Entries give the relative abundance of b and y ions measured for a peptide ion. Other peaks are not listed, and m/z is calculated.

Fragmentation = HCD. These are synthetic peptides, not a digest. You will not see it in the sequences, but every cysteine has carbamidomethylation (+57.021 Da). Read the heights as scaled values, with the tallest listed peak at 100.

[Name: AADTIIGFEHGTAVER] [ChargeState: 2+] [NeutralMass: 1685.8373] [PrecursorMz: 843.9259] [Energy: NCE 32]
# m/z | intensidade | atribuição
143.081 | 6 | b2
175.119 | 8 | y1
258.108 | 8 | b3
304.162 | 3 | y2
359.156 | 37 | b4
403.230 | 2 | y3
449.723 | 1 | y8 2+
472.240 | 17 | b5
474.267 | 4 | y4
523.257 | 3 | y9 2+
551.767 | 16 | y10 2+
575.315 | 4 | y5
585.324 | 3 | b6
608.309 | 21 | y11 2+
632.336 | 20 | y6
642.346 | 1 | b7
664.852 | 6 | y12 2+
715.375 | 8 | y13 2+
769.395 | 29 | y7
772.889 | 5 | y14 2+
808.407 | 1 | y15 2+
898.438 | 18 | y8
1045.506 | 19 | y9
1055.516 | 2 | b10
1102.528 | 100 | y10
1112.537 | 1 | b11
1213.585 | 1 | b12
1215.612 | 67 | y11
1284.622 | 2 | b13
1328.696 | 10 | y12
1383.690 | 1 | b14
1429.743 | 2 | y13
1512.733 | 1 | b15
1544.770 | 1 | y14

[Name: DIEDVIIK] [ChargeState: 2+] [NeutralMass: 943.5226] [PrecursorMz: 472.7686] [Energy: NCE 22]
# m/z | intensidade | atribuição
147.113 | 6 | y1
229.118 | 28 | b2
260.197 | 5 | y2
358.161 | 3 | b3
358.713 | 1 | y6 2+
373.281 | 2 | y3
415.255 | 3 | y7 2+
473.188 | 1 | b4
572.256 | 2 | b5
587.376 | 14 | y5
685.340 | 3 | b6
716.419 | 100 | y6
798.424 | 1 | b7

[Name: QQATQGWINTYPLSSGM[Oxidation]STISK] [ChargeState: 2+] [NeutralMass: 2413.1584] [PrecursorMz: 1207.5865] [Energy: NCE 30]
# m/z | intensidade | atribuição
234.145 | 12 | y2
257.124 | 13 | b2
328.162 | 10 | b3
347.229 | 5 | y3
614.289 | 5 | b6
682.344 | 4 | y6
739.365 | 19 | y7
826.398 | 17 | y8
913.430 | 30 | y9
1026.514 | 6 | y10
1027.496 | 4 | b9
1123.566 | 100 | y11
1286.630 | 24 | y12
1291.607 | 4 | b11
1387.677 | 6 | y13
1501.720 | 28 | y14
1614.804 | 14 | y15

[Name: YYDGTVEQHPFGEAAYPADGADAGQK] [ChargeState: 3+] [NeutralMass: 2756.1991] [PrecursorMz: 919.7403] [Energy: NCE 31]
# m/z | intensidade | atribuição
147.113 | 4 | y1
275.171 | 2 | y2
327.134 | 16 | b2
332.193 | 10 | y3
403.230 | 27 | y4
442.161 | 12 | b3
465.220 | 39 | y10 2+
499.182 | 1 | b4
518.257 | 9 | y5
546.751 | 8 | y11 2+
589.294 | 3 | y6
600.230 | 2 | b5
646.315 | 29 | y7
669.293 | 1 | b11 2+
699.298 | 1 | b6
761.342 | 23 | y8
762.326 | 9 | b13 2+
797.844 | 3 | b14 2+
828.341 | 1 | b7
832.380 | 19 | y9
832.881 | 2 | y17 2+
833.363 | 10 | b15 2+
901.411 | 4 | y18 2+
929.432 | 100 | y10
965.440 | 1 | y19 2+
1029.961 | 2 | y20 2+
1079.495 | 3 | y21 2+
1092.496 | 13 | y11
1093.458 | 12 | b9
1130.019 | 2 | y22 2+
1158.530 | 5 | y23 2+
1163.533 | 6 | y12
1216.043 | 10 | y24 2+
1234.570 | 5 | y13
1297.575 | 2 | y25 2+
1337.580 | 1 | b11
1420.634 | 3 | y15
1523.644 | 1 | b13
1567.702 | 1 | y16
1664.755 | 8 | y17
1665.718 | 11 | b15
1828.781 | 2 | b16